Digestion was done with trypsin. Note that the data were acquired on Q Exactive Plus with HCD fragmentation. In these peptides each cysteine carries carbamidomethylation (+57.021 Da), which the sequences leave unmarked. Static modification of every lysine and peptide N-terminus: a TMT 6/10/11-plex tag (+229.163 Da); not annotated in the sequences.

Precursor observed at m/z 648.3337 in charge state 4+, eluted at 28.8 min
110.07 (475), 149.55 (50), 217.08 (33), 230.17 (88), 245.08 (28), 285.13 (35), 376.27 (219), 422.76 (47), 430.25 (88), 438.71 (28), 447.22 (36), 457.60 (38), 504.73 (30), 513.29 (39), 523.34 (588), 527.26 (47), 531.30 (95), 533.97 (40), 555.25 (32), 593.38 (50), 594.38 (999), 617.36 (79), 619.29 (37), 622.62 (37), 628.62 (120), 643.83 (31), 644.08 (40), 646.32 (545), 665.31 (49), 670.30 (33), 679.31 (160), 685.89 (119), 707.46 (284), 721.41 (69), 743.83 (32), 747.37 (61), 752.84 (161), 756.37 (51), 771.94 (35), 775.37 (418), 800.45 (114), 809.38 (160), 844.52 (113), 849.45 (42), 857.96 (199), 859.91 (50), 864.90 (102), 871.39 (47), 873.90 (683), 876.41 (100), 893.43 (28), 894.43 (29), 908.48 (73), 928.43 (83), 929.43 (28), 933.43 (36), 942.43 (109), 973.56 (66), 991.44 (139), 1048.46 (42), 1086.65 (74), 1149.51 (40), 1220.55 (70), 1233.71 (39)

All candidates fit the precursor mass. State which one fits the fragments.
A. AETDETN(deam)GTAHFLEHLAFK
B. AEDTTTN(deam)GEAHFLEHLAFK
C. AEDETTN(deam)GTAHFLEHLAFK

AETDETN(deam)GTAHFLEHLAFK, option A.

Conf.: 0.99
Ions assigned:
110.07 → imm H
217.08 → internal TD
230.17 → cleaved tag
245.08 → internal DE
285.13 → internal HF
376.27 → y1
422.76 → y5^2
430.25 → b2
457.60 → y9^3
513.29 → b3-H2O
523.34 → y2
527.26 → internal HFLE
531.30 → b3
533.97 → y12^3
594.38 → y3
617.36 → y8^2
628.62 → b15^3
643.83 → precursor-H2O^4
644.08 → precursor-NH3^4
646.32 → b4
670.30 → b11-H2O^2
679.31 → b11^2
685.89 → y9^2
707.46 → y4
721.41 → y10^2
743.83 → b12-H2O^2
747.37 → a5
752.84 → b12^2
771.94 → y11^2
775.37 → b5
800.45 → y12^2
809.38 → b13^2
844.52 → y5
849.45 → y13-NH3^2
857.96 → y13^2
864.90 → b14-H2O^2
873.90 → b14^2
876.41 → b6
908.48 → y14^2
933.43 → b15-H2O^2
942.43 → b15^2
973.56 → y6
991.44 → b7
1048.46 → b8
1086.65 → y7
1149.51 → b9
1220.55 → b10
1233.71 → y8